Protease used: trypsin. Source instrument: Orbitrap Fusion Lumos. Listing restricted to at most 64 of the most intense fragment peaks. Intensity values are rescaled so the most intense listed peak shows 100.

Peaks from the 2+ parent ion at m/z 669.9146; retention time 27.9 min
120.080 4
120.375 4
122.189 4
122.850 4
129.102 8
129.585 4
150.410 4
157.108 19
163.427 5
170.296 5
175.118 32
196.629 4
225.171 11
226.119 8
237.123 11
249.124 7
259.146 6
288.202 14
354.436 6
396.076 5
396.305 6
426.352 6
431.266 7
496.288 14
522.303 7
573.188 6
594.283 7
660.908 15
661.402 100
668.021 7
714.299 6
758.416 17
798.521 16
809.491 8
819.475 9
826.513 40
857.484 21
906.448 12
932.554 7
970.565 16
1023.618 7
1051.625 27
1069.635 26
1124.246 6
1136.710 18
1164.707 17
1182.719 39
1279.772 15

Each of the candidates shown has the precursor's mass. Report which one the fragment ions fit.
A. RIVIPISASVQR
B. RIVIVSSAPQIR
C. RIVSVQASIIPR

B, which is RIVIVSSAPQIR. How many b and y ions does each candidate match? 6 for A, 10 for B and 5 for C.

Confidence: 0.99
Interpreted peaks: 175.118 y1+, 288.202 y2+, 758.416 y7+, 857.484 y8+, 970.565 y9+, 1069.635 y10+, 1182.719 y11+, 826.513 b8+, 1051.625 b10+, 1164.707 b11+, 157.108 y1-H2O+, 496.288 y4-NH3+, 809.491 b8-NH3+, 798.521 a8+, 1136.710 a11+, 660.908 p-H2O++, 661.402 p-NH3++, 226.119 int. PQ